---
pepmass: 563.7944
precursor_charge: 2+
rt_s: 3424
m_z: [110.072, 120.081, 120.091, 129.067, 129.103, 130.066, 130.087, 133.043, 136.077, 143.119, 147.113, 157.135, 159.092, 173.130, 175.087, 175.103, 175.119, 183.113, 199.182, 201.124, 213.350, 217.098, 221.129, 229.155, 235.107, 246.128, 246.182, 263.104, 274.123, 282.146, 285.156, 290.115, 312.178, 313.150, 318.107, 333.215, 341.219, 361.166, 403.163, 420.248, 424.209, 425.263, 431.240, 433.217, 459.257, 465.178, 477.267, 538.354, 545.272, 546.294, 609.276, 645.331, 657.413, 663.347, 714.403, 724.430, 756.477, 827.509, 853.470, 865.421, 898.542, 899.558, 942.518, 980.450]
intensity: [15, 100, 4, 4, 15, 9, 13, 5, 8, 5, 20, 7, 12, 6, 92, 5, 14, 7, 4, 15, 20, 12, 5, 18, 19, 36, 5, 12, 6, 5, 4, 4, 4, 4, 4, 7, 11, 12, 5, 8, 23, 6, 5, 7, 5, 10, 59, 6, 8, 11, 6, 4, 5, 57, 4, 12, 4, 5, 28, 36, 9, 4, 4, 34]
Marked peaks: imm(H) = 110.072; a1 = 133.043; imm(W) = 159.092; y1 = 175.119; a2 = 246.128; b2 = 274.123; y2 = 312.178; b3 = 403.163; y3 = 425.263; y4 = 538.354; y5 = 724.430; y6 = 853.470
Candidate: C[+57.0215]IEWLLHR
Posterior probability: 0.99
Alternative assignments: none
Calculated monoisotopic mass: 1125.5753 Da; Cleavages seen: 6 of 7; From protein: HEAT repeat-containing protein 1 (heatr1, Q7SY48); Residues: 113-120; Organism: Danio rerio; Order taken from the database: C1-I2

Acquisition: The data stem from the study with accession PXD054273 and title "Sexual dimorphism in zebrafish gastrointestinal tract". The sample material stems from Danio rerio. The enzyme used for digestion was trypsin. For these measurements the instrument was Q Exactive HF and fragmentation was done by HCD.